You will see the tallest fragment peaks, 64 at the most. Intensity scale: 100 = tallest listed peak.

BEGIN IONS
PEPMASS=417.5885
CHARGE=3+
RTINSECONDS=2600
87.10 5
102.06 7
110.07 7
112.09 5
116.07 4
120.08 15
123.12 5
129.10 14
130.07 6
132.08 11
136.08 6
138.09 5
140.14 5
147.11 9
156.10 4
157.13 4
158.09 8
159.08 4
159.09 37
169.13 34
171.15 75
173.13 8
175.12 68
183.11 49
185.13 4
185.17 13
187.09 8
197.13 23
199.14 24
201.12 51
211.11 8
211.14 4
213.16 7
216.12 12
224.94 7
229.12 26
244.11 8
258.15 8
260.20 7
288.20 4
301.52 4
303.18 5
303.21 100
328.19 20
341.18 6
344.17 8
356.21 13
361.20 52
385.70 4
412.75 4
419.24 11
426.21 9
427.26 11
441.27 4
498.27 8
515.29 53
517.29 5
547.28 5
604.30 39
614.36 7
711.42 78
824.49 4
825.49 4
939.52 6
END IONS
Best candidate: VVLDIPVPDKR (99%)
Modified residues: none
Formula: C57H99N15O16
Bonds covered: 8 of 10
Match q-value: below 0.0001
Measured neutral mass: 1249.744 Da
Peaks accounted for:
y1: 175.12
y2: 303.21
y4: 515.29
y4++: 258.15
y5: 614.36
y6: 711.42
y6++: 356.21
y7: 824.49
y7++: 412.75
y8: 939.52
b2: 199.14
y1-NH3: 158.09
y4-NH3: 498.27
a2: 171.15
PV-CO internal: 169.13
VL-CO internal: 185.17
PV internal: 197.13
LD-CO internal: 201.12
IP internal: 211.14
VL internal: 213.16
LD internal: 229.12
VLD internal: 328.19
PDK internal: 341.18
VLDI internal: 441.27
R-NH3 immonium: 112.09

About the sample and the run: Species sampled: Streptomyces peucetius subsp. caesius. The protease used was trypsin. Acquired on Q Exactive HF with HCD.